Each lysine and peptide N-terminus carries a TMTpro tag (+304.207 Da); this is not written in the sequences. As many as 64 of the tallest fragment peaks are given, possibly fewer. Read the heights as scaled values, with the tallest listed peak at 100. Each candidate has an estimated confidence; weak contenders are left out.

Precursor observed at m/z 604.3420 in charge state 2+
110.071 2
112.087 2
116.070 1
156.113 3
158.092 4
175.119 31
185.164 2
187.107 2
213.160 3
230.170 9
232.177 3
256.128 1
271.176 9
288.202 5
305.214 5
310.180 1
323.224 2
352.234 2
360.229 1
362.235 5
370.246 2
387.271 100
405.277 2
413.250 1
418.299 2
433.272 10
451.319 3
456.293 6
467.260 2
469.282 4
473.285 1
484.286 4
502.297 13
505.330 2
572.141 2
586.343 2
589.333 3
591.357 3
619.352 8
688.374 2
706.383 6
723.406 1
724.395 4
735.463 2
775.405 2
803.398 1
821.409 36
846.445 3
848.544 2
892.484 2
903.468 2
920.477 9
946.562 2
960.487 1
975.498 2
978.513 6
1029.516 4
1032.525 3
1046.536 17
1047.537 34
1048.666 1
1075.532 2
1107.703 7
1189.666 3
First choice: GAWSN[+0.9840]VLR
Confidence: very strong, 99%
Modifications: deamidation on N5
Molecular formula: C48[13C]7H87N13[15N]2O15
Intensity explained: 65%
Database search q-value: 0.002
Annotation:
ion	m/z
y1	175.119
y2	288.202
y3	387.271
y4	502.297
y5	589.333
y6	775.405
y7	846.445
b1	362.235
b2	433.272
b3	619.352
b4	706.383
b5	821.409
b6	920.477
y1-NH3	158.092
y2-NH3	271.176
y3-NH3	370.246
y4-H2O	484.286
b4-H2O	688.374
b5-H2O	803.398
a2	405.277
a3	591.357
a6	892.484
int. VL-CO	185.164
int. VL	213.160
immonium R-NH3	112.087
intact tag	305.214

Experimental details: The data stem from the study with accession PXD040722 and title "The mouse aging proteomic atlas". Sample organism: Mus musculus. Sample details: strain: C57BL/6J; genotype: wild type; mixed in run: ages 6, 15, 24 and 30 months. Protein digestion was performed with trypsin. MS instrument: Orbitrap Fusion Lumos.